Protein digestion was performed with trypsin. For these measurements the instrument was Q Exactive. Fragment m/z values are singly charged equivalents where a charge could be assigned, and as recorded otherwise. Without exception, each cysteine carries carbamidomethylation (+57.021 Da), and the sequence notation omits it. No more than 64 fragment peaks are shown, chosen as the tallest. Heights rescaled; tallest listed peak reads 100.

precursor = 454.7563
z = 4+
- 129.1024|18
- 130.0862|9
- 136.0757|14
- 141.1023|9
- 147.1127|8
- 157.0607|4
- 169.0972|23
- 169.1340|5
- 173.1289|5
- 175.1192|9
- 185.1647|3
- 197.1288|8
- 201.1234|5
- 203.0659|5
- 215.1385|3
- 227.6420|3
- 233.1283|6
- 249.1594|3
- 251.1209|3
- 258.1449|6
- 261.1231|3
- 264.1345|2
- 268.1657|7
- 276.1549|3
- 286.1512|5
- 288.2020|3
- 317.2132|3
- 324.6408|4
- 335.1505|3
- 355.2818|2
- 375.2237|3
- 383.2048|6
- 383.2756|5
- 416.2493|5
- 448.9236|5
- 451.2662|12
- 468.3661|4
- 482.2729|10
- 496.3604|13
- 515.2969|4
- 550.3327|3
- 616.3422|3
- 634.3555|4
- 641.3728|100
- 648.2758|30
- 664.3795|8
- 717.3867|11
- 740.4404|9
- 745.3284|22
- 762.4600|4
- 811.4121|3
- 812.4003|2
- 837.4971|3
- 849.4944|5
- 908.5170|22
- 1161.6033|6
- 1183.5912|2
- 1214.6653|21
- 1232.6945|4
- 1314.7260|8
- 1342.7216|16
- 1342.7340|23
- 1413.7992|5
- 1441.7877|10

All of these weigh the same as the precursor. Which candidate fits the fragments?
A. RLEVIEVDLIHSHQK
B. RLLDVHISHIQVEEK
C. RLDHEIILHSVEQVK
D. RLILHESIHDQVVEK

D, namely RLILHESIHDQVVEK.

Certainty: 99%
Peak identities:
y1	147.1127
y2	276.1549
y3	375.2237
y10	1183.5912
b3	383.2756
b4	496.3604
b5^2+	317.2132
b6	762.4600
b7	849.4944
b10	1214.6653
b11	1342.7216
b12	1441.7877
y1-18	129.1024
y1-17	130.0862
y2-18	258.1449
b7-18^2+	416.2493
a3	355.2818
a4	468.3661
a11	1314.7260
a12	1413.7992